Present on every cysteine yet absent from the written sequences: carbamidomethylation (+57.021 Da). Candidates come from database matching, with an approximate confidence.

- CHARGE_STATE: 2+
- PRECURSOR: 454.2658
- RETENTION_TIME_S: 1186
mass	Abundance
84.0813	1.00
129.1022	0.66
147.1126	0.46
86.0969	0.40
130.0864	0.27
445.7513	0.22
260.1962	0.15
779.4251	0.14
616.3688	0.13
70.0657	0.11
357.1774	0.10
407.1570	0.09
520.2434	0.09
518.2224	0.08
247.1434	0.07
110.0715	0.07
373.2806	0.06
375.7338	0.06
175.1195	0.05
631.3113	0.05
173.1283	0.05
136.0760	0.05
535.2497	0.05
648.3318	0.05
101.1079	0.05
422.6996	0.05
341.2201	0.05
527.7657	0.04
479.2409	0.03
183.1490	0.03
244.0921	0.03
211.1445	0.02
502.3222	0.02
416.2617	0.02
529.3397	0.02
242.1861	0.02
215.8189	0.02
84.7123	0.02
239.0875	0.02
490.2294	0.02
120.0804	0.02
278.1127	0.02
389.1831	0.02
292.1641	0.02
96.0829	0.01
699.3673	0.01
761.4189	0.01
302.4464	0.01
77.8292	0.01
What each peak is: 147.1126 [y1] | 260.1962 [y2] | 373.2806 [y3] | 502.3222 [y4] | 616.3688 [y5] | 779.4251 [y6] | 292.1641 [b2] | 535.2497 [b4] | 648.3318 [b5] | 761.4189 [b6] | 129.1022 [y1-18] | 130.0864 [y1-17] | 242.1861 [y2-18] | 389.1831 [b3-17] | 518.2224 [b4-17] | 631.3113 [b5-17] | 101.1079 [a1] | 445.7513 [p-17^2] | 244.0921 [int. NE] | 278.1127 [int. YN] | 357.1774 [int. NEL] | 407.1570 [int. YNE] | 84.0813 [K-17 immonium] | 86.0969 [L/I immonium] | 136.0760 [Y immonium]
Putative peptide: KYNELLK
Confidence: 99%
Alternatives: -
Modifications: none
Elemental formula: C42H70N10O12
Precursor mass error: -0.5 ppm
Bonds covered: 6 of 6
Protein: Clusterin (CLU, P10909)
Location: 340-346
Protein's organism: Homo sapiens
Observed mass: 906.517 Da
Residues whose order the peaks leave open: none

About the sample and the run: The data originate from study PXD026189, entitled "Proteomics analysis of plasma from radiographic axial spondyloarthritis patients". The sample material stems from Homo sapiens. Conditions of this sample: material: depleted plasma; treatment: adalimumab; clinical group: axial spondyloarthritis, responder. enzyme=trypsin. The measurements were made on Q Exactive HF.